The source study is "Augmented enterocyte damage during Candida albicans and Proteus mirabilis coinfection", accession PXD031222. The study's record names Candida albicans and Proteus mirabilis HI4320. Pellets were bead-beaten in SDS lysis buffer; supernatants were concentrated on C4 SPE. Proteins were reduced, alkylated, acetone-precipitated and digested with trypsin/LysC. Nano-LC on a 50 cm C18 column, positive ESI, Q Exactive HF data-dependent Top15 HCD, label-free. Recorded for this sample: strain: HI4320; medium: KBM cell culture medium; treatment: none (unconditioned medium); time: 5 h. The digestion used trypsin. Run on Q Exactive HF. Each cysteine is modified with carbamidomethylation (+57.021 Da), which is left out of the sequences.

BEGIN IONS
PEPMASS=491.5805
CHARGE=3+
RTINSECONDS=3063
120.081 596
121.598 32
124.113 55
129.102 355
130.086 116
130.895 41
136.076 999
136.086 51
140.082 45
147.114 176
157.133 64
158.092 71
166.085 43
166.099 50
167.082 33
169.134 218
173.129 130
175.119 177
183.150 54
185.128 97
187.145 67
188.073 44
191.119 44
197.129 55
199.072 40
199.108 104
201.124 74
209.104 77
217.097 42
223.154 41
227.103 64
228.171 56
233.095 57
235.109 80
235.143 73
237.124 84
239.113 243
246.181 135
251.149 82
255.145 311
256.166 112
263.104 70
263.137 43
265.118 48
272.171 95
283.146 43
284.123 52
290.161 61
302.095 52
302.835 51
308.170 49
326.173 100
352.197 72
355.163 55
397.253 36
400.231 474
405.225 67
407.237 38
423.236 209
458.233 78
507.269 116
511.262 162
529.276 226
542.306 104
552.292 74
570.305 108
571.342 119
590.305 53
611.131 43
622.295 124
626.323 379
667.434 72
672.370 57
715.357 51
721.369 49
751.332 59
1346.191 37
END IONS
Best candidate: HTLAFYNPEGAPR, probability 0.99
Modified residues: none
Molecular formula: C67H97N19O19
Intensity explained: 55%
Bond coverage: 9 of 12
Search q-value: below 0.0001
From protein: Fumarate reductase flavoprotein subunit (frdA, B4EWY7)
Taxon: Proteus mirabilis
Precursor neutral mass: 1471.720 Da
Peak assignments:
immonium F	120.081
immonium Y	136.076
internal LA-28	157.133
y1-17	158.092
y1	175.119
internal LA	185.128
internal PE-28	199.108
internal PE	227.103
b2	239.113
y2-17	255.145
y2	272.171
internal PEG	284.123
b3	352.197
internal PEGA	355.163
y4	400.231
b4-18	405.225
b4	423.236
y5-18	511.262
y5	529.276
a5	542.306
b5-18	552.292
b5	570.305
y6	626.323
b6-18	715.357